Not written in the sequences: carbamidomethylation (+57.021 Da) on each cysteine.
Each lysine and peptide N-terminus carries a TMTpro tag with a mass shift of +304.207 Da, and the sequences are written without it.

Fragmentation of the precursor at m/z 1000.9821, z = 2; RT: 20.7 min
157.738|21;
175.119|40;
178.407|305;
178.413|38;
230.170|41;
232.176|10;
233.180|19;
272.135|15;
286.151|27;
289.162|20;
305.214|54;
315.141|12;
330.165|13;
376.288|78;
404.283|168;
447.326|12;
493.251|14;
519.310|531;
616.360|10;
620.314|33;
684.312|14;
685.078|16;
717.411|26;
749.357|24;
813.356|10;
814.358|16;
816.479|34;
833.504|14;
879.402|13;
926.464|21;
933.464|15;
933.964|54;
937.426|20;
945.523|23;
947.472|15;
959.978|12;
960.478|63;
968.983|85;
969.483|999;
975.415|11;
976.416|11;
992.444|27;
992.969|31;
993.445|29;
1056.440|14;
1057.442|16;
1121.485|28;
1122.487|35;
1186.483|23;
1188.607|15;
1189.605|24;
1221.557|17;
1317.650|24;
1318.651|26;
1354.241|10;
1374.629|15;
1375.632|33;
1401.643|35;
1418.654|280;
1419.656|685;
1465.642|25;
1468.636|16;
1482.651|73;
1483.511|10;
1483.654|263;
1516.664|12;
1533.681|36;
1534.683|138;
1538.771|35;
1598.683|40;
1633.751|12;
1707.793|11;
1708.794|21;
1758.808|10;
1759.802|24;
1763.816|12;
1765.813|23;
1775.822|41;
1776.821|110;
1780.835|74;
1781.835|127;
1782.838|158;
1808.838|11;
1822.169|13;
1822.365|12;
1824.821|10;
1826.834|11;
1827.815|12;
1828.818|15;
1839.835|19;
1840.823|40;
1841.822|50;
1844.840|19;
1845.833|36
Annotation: 175.12: y(1); 272.14: y(2)-NH3; 289.16: y(2); 305.21: intact tag; 330.17: internal TVE; 376.29: a(1); 404.28: b(1); 519.31: b(2); 616.36: b(3); 620.31: y(5)-CH4SO; 684.31: y(5); 717.41: b(4); 749.36: y(6)-CH4SO; 813.36: y(6); 816.48: b(5); 945.52: b(6); 968.98: p-CH4SO^2; 992.44: y(8)-CH4SO; 993.45: y(8)-CH4SO M+1; 1056.44: y(8); 1057.44: y(8) M+1; 1121.49: y(9)-CH4SO; 1122.49: y(9)-CH4SO M+1; 1188.61: b(8); 1317.65: b(9); 1318.65: b(9) M+1; 1418.65: y(12)-CH4SO; 1482.65: y(12); 1533.68: y(13)-CH4SO; 1808.84: b(13)-H2O; 1826.83: b(13)
Proposed peptide: VDPTVENEETFM(+15.99)NR
Chance of being right: 99%
Mods: oxidation on M12; Precursor error: +0.7 ppm; Intensity explained: 31%; Backbone bonds with an ion: 10 of 13; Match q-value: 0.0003; Source protein: Mortality factor 4-like protein 1 (MORF4L1, Q9UBU8); Taxon: Homo sapiens; Order taken from the database: N7-E8, T10-M12

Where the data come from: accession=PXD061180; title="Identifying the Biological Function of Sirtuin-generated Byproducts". The sample material stems from Homo sapiens. HCT116 NP-40 lysates treated 30 min with 1 mM metabolite or water, heated 48-58 °C, soluble fraction pooled, SP3 trypsin/LysC digestion, TMTpro labelling, basic RP fractionation (12 fractions), nanoLC-MS/MS on Orbitrap Fusion Lumos, HCD MS2. Sample conditions: strain: HCT116; material: cell lysate; extract: soluble fraction after 48-58 °C heat gradient; multiplexed treatments: water control, O-acetyl-ADP-ribose, ADP-ribose, nicotinamide, NAD, AMP (1 mM each). Enzymatic digestion was performed using trypsin. Instrument used: Orbitrap Fusion Lumos. Fragmentation used: HCD.